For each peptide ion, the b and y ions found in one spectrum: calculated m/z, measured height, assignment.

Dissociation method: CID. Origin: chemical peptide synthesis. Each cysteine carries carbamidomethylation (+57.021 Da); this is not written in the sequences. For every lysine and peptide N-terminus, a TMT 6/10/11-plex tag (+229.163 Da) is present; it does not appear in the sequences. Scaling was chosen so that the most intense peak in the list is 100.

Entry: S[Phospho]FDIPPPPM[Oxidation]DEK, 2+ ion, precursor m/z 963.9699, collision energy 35
376.276 <5> (y(1))
397.169 <2> (b(1))
505.318 <5> (y(2))
578.299 <2> (y(8)^2+)
620.345 <1> (y(3))
659.264 <24> (b(3))
692.355 <3> (y(10)^2+)
767.381 <1> (y(4))
772.348 <74> (b(4))
864.433 <4> (y(5))
869.401 <43> (b(5))
1058.539 <10> (y(7))
1155.592 <100> (y(8))
1268.676 <15> (y(9))
1422.621 <2> (b(10))
1530.771 <1> (y(11))

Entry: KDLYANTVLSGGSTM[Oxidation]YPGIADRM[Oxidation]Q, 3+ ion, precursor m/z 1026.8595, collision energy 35
351.731 <8> (b(2)^2+)
408.273 <2> (b(3)^2+)
450.213 <5> (y(3))
452.221 <1> (y(8)^2+)
489.805 <3> (b(4)^2+)
525.323 <7> (b(5)^2+)
533.753 <2> (y(9)^2+)
565.240 <8> (y(4))
582.345 <13> (b(6)^2+)
587.428 <2> (b(1))
632.869 <30> (b(7)^2+)
636.277 <18> (y(5))
657.794 <1> (y(11)^2+)
682.403 <42> (b(8)^2+)
701.310 <2> (y(12)^2+)
702.455 <7> (b(2))
729.821 <4> (y(13)^2+)
738.945 <39> (b(9)^2+)
749.361 <5> (y(6))
758.332 <3> (y(14)^2+)
782.461 <29> (b(10)^2+)
801.848 <16> (y(15)^2+)
806.383 <6> (y(7))
810.972 <11> (b(11)^2+)
815.539 <3> (b(3))
839.482 <41> (b(12)^2+)
858.390 <4> (y(16)^2+)
882.998 <25> (b(13)^2+)
903.435 <82> (y(8))
907.924 <1> (y(17)^2+)
933.522 <15> (b(14)^2+)
958.448 <2> (y(18)^2+)
978.602 <23> (b(4))
1007.040 <44> (b(15)^2+)
1015.470 <7> (y(19)^2+)
1049.640 <5> (b(5))
1050.988 <2> (y(20)^2+)
1066.499 <27> (y(9))
1088.572 <100> (b(16)^2+)
1137.098 <4> (b(17)^2+)
1163.682 <4> (b(6))
1165.609 <8> (b(18)^2+)
1213.534 <15> (y(10))
1222.151 <43> (b(19)^2+)
1246.575 <1> (y(23)^2+)
1257.669 <21> (b(20)^2+)
1264.730 <4> (b(7))
1314.582 <15> (y(11))
1363.799 <11> (b(8))
1393.233 <8> (b(22)^2+)
1401.614 <6> (y(12))
1458.635 <8> (y(13))
1466.751 <3> (b(23)^2+)
1476.883 <13> (b(9))
1515.657 <14> (y(14))
1563.915 <4> (b(10))
1602.689 <14> (y(15))
1620.936 <2> (b(11))
1677.958 <2> (b(12))
1715.773 <10> (y(16))

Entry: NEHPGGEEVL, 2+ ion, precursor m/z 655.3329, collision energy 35
344.213 <1> (b(1))
382.698 <2> (b(5)^2+)
411.209 <3> (b(6)^2+)
473.256 <6> (b(2))
475.730 <17> (b(7)^2+)
540.251 <98> (b(8)^2+)
589.786 <100> (b(9)^2+)
610.315 <53> (b(3))
700.351 <27> (y(7))
764.389 <3> (b(5))
821.410 <1> (b(6))
950.453 <2> (b(7))
1079.495 <1> (b(8))

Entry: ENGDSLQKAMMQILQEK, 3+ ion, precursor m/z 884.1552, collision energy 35
317.192 <1> (y(3)^2+)
359.213 <15> (b(1))
376.276 <64> (y(1))
430.276 <4> (y(5)^2+)
473.256 <21> (b(2))
505.318 <22> (y(2))
530.277 <5> (b(3))
559.826 <6> (y(7)^2+)
625.346 <6> (y(8)^2+)
633.377 <29> (y(3))
645.304 <71> (b(4))
660.865 <6> (y(9)^2+)
665.872 <40> (b(8)^2+)
701.391 <56> (b(9)^2+)
732.336 <14> (b(5))
746.461 <55> (y(4))
766.911 <44> (b(10)^2+)
832.431 <69> (b(11)^2+)
839.493 <31> (y(10)^2+)
845.420 <24> (b(6))
859.545 <36> (y(5))
896.460 <86> (b(12)^2+)
903.523 <9> (y(11)^2+)
953.002 <45> (b(13)^2+)
960.065 <8> (y(12)^2+)
973.479 <16> (b(7))
987.604 <21> (y(6))
1003.581 <100> (y(13)^2+)
1009.544 <56> (b(14)^2+)
1061.094 <7> (y(14)^2+)
1073.574 <32> (b(15)^2+)
1089.605 <25> (y(15)^2+)
1118.644 <24> (y(7))
1138.095 <27> (b(16)^2+)
1146.626 <34> (y(16)^2+)
1249.685 <22> (y(8))
1320.722 <11> (y(9))
1330.737 <2> (b(8))
1401.774 <4> (b(9))
1532.814 <2> (b(10))
1663.855 <1> (b(11))
1791.913 <1> (b(12))

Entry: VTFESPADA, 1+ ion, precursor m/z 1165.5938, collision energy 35
329.239 <2> (b(1))
373.172 <1> (y(4))
430.286 <6> (b(2))
577.355 <10> (b(3))
706.397 <50> (b(4))
793.429 <57> (b(5))
837.362 <1> (y(8))
890.482 <2> (b(6))
961.519 <12> (b(7))
1076.546 <100> (b(8))